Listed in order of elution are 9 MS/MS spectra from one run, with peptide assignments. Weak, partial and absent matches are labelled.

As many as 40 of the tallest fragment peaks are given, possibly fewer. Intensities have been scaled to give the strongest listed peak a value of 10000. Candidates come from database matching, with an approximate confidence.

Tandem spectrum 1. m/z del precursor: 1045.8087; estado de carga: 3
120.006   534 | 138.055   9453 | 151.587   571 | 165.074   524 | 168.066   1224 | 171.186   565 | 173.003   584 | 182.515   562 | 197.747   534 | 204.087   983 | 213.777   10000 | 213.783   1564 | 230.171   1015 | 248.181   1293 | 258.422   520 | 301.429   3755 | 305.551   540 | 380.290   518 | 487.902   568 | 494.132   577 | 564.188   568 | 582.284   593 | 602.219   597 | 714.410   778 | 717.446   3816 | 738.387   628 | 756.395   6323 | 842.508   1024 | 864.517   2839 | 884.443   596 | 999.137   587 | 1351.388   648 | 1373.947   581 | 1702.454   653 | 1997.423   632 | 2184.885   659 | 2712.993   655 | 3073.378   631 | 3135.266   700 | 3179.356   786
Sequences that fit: no confident match

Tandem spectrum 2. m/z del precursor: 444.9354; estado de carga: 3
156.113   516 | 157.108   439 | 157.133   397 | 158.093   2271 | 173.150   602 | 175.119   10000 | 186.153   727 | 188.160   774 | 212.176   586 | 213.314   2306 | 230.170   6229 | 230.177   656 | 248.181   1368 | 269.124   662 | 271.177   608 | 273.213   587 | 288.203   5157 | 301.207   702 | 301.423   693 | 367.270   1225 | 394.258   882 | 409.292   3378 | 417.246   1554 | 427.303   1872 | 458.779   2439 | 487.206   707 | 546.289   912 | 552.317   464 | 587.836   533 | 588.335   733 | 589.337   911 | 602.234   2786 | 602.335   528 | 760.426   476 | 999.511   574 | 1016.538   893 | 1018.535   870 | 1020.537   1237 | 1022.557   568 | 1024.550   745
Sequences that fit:
1. [+229.1629]-AK[+229.1629]EEELR, fairly confident, 85%
2. other, doubtful, 15%
Ions assigned:
156.113   516 <?> | 157.108   439 <y1-H2O> | 157.133   397 <?> | 158.093   2271 <y1-NH3> | 173.150   602 <?> | 175.119   10000 <y1> | 186.153   727 <?> | 188.160   774 <?> | 212.176   586 <?> | 213.314   2306 <?> | 230.170   6229 <tag ion> | 230.177   656 <?> | 248.181   1368 <?> | 269.124   662 <?> | 271.177   608 <y2-NH3> | 273.213   587 <a1> | 288.203   5157 <y2> | 301.207   702 <b1> | 301.423   693 <?> | 367.270   1225 <?> | 394.258   882 <b3(2+)> | 409.292   3378 <?> | 417.246   1554 <y3> | 427.303   1872 <?> | 458.779   2439 <b4(2+)> | 487.206   707 <?> | 546.289   912 <y4> | 552.317   464 <?> | 587.836   533 <?> | 588.335   733 <?> | 589.337   911 <?> | 602.234   2786 <?> | 602.335   528 <?> | 760.426   476 <?> | 999.511   574 <?> | 1016.538   893 <?> | 1018.535   870 <?> | 1020.537   1237 <?> | 1022.557   568 <?> | 1024.550   745 <?>

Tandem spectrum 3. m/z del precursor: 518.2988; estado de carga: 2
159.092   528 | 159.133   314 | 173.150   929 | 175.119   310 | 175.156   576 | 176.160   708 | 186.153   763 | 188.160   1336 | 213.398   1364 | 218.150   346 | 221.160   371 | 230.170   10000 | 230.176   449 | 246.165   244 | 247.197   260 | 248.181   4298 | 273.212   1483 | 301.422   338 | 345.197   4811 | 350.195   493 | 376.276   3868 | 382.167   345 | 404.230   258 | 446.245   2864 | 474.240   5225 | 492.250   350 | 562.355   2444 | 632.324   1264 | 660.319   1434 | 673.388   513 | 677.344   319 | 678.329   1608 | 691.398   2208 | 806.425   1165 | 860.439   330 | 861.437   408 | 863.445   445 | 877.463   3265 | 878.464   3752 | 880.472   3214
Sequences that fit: no reliable match

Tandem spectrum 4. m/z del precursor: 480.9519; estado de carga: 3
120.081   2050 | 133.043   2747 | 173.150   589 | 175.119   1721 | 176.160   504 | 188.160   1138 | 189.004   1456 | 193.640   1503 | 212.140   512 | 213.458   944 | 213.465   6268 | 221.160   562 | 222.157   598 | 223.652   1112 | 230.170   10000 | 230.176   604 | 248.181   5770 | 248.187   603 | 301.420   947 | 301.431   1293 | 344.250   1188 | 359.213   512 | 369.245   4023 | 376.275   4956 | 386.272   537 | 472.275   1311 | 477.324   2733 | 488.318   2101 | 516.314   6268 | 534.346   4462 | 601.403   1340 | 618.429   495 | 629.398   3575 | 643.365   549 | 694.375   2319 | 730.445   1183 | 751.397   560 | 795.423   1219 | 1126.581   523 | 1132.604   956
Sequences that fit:
1. [+229.1629]-RFLTC[+57.0215]GTK[+229.1629], confident, 98%
Ions assigned:
120.081   2050 <immonium F> | 133.043   2747 <immonium C(cam)> | 173.150   589 <?> | 175.119   1721 <?> | 176.160   504 <?> | 188.160   1138 <?> | 189.004   1456 <?> | 193.640   1503 <b1(2+)> | 212.140   512 <?> | 213.458   944 <?> | 213.465   6268 <?> | 221.160   562 <?> | 222.157   598 <?> | 223.652   1112 <?> | 230.170   10000 <tag ion> | 230.176   604 <?> | 248.181   5770 <?> | 248.187   603 <?> | 301.420   947 <?> | 301.431   1293 <?> | 344.250   1188 <?> | 359.213   512 <?> | 369.245   4023 <?> | 376.275   4956 <y1> | 386.272   537 <b1> | 472.275   1311 <?> | 477.324   2733 <y2> | 488.318   2101 <?> | 516.314   6268 <b2-NH3> | 534.346   4462 <y3> | 601.403   1340 <?> | 618.429   495 <a3> | 629.398   3575 <b3-NH3> | 643.365   549 <?> | 694.375   2319 <y4> | 730.445   1183 <b4-NH3> | 751.397   560 <?> | 795.423   1219 <y5> | 1126.581   523 <?> | 1132.604   956 <?>

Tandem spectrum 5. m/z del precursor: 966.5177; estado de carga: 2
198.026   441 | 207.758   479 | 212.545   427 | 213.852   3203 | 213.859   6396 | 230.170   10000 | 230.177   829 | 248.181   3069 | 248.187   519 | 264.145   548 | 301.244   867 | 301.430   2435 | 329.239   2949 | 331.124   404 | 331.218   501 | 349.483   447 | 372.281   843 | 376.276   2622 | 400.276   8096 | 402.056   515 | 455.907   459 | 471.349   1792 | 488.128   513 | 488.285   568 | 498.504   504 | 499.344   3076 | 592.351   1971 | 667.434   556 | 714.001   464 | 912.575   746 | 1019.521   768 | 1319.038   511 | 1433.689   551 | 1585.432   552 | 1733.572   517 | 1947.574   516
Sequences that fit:
1. [+229.1629]-VAVPTESPGTGDSEK[+229.1629], leaning, 70%
2. other, doubtful, 30%
Ions assigned:
198.026   441 <?> | 207.758   479 <?> | 212.545   427 <?> | 213.852   3203 <?> | 213.859   6396 <?> | 230.170   10000 <tag ion> | 230.177   829 <?> | 248.181   3069 <?> | 248.187   519 <?> | 264.145   548 <?> | 301.244   867 <a1> | 301.430   2435 <?> | 329.239   2949 <b1> | 331.124   404 <int. GTGD> | 331.218   501 <?> | 349.483   447 <?> | 372.281   843 <a2> | 376.276   2622 <y1> | 400.276   8096 <b2> | 402.056   515 <?> | 455.907   459 <?> | 471.349   1792 <a3> | 488.128   513 <?> | 488.285   568 <?> | 498.504   504 <?> | 499.344   3076 <b3> | 592.351   1971 <y3> | 667.434   556 <?> | 714.001   464 <?> | 912.575   746 <?> | 1019.521   768 <y8> | 1319.038   511 <?> | 1433.689   551 <y12> | 1585.432   552 <?> | 1733.572   517 <?> | 1947.574   516 <?>

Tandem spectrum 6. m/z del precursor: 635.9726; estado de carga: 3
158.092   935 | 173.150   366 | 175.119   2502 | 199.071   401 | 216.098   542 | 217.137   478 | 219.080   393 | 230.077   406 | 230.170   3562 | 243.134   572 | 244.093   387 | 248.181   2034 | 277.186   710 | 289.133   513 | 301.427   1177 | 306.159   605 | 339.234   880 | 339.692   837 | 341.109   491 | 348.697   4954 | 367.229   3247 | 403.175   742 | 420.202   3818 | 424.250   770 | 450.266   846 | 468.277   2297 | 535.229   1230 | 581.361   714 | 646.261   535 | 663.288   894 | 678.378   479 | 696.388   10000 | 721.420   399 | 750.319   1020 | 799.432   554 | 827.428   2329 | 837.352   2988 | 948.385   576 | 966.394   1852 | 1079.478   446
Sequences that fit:
1. [+229.1629]-HTLDMLESSQDNMR, confident, 99%
Ions assigned:
158.092   935 <y1-NH3> | 173.150   366 <?> | 175.119   2502 <y1> | 199.071   401 <?> | 216.098   542 <int. SQ> | 217.137   478 <?> | 219.080   393 <?> | 230.077   406 <int. DN> | 230.170   3562 <tag ion> | 243.134   572 <int. LE> | 244.093   387 <int. QD> | 248.181   2034 <?> | 277.186   710 <?> | 289.133   513 <y2-NH3> | 301.427   1177 <?> | 306.159   605 <y2> | 339.234   880 <a1> | 339.692   837 <b4-H2O(2+)> | 341.109   491 <?> | 348.697   4954 <b4(2+)> | 367.229   3247 <b1> | 403.175   742 <y3-NH3> | 420.202   3818 <y3> | 424.250   770 <?> | 450.266   846 <b2-H2O> | 468.277   2297 <b2> | 535.229   1230 <y4> | 581.361   714 <b3> | 646.261   535 <y5-NH3> | 663.288   894 <y5> | 678.378   479 <b4-H2O> | 696.388   10000 <b4> | 721.420   399 <?> | 750.319   1020 <y6> | 799.432   554 <a5> | 827.428   2329 <b5> | 837.352   2988 <y7> | 948.385   576 <y8-H2O> | 966.394   1852 <y8> | 1079.478   446 <y9>

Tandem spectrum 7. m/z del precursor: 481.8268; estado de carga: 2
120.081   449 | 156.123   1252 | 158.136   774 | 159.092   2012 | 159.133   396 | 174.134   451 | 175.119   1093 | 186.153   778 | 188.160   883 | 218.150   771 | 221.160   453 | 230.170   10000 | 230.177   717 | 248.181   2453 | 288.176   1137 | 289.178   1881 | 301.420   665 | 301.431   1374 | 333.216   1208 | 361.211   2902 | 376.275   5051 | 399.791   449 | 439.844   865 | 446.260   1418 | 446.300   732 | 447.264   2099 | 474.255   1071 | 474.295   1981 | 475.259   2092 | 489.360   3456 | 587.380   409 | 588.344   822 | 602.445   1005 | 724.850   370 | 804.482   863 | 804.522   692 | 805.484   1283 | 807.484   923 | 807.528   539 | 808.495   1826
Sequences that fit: no confident match

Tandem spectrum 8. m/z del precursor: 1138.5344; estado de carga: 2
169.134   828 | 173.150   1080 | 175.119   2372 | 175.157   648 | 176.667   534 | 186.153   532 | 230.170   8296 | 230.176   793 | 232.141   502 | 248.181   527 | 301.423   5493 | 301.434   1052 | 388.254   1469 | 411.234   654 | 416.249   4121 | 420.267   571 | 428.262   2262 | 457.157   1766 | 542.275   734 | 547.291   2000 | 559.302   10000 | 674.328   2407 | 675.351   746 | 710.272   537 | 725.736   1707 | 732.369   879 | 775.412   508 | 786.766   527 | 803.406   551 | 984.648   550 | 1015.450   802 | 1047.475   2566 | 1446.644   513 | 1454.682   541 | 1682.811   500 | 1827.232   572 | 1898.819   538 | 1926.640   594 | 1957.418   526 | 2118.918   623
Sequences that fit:
1. [+229.1629]-WMQGAEDLTPEDDMPVGR, confident, 99%
Ions assigned:
169.134   828 <?> | 173.150   1080 <?> | 175.119   2372 <y1> | 175.157   648 <?> | 176.667   534 <?> | 186.153   532 <?> | 230.170   8296 <tag ion> | 230.176   793 <?> | 232.141   502 <y2> | 248.181   527 <?> | 301.423   5493 <?> | 301.434   1052 <?> | 388.254   1469 <a1> | 411.234   654 <y4-NH3> | 416.249   4121 <b1> | 420.267   571 <?> | 428.262   2262 <y4> | 457.157   1766 <int. PEDD> | 542.275   734 <y5-NH3> | 547.291   2000 <b2> | 559.302   10000 <y5> | 674.328   2407 <y6> | 675.351   746 <b3> | 710.272   537 <?> | 725.736   1707 <?> | 732.369   879 <b4> | 775.412   508 <a5> | 786.766   527 <?> | 803.406   551 <b5> | 984.648   550 <?> | 1015.450   802 <y9> | 1047.475   2566 <b7> | 1446.644   513 <?> | 1454.682   541 <?> | 1682.811   500 <?> | 1827.232   572 <?> | 1898.819   538 <?> | 1926.640   594 <?> | 1957.418   526 <?> | 2118.918   623 <?>

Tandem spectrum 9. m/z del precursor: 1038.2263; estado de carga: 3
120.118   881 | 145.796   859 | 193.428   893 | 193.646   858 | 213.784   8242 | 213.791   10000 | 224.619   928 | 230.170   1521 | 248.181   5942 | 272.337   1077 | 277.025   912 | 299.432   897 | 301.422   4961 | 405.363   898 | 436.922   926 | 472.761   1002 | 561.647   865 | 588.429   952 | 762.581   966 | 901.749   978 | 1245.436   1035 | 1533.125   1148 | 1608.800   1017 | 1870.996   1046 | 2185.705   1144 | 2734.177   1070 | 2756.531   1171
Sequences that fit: not identified

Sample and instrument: Sample origin: Mus musculus. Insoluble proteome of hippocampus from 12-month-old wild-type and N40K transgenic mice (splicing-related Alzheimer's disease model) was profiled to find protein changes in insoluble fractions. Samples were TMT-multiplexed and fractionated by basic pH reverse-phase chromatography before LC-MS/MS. Conditions of this sample: run type: fraction series; material: hippocampus; time: 12 months of age; extract: RIPA-insoluble fraction (8 M urea, 2% SDS); tmt mix: wild type and N40K transgenic; fraction: 34. The protease here was trypsin. For these measurements the instrument was Q Exactive HF and fragmentation was done by HCD.